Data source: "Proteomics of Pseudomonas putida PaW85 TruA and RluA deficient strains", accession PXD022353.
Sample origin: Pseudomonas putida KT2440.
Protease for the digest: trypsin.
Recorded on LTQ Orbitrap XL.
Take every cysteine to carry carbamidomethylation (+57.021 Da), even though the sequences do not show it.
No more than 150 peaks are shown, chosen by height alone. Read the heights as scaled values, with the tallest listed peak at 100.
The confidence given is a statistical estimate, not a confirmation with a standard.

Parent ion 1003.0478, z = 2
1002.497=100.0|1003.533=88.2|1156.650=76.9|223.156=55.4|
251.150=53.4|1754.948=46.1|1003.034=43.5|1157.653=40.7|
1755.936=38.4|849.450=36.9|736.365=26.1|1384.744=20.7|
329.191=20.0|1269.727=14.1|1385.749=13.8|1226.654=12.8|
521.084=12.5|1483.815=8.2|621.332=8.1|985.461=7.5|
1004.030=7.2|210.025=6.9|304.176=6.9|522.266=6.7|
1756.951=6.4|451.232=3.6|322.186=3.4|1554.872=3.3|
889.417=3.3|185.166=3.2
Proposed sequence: HIAEAVDIPQILYNVPGR (very likely)
PTMs: none; Formula: C91H145N25O26; Intensity explained: 57%; Bond coverage: 8 of 17; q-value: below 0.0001; Observed mass: 2004.081 Da; Order taken from the database: H1-I2, P9-V15, P16-R18
Ions assigned: 223.156 is a2, 251.150 is b2, 304.176 is b3-H2O, 322.186 is b3, 329.191 is y3, 451.232 is b4, 522.266 is b5, 621.332 is b6, 736.365 is b7, 849.450 is b8, 1156.650 is y10, 1157.653 is y10 iso1, 1269.727 is y11, 1384.744 is y12, 1385.749 is y12 iso1, 1483.815 is y13, 1554.872 is y14, 1754.948 is y16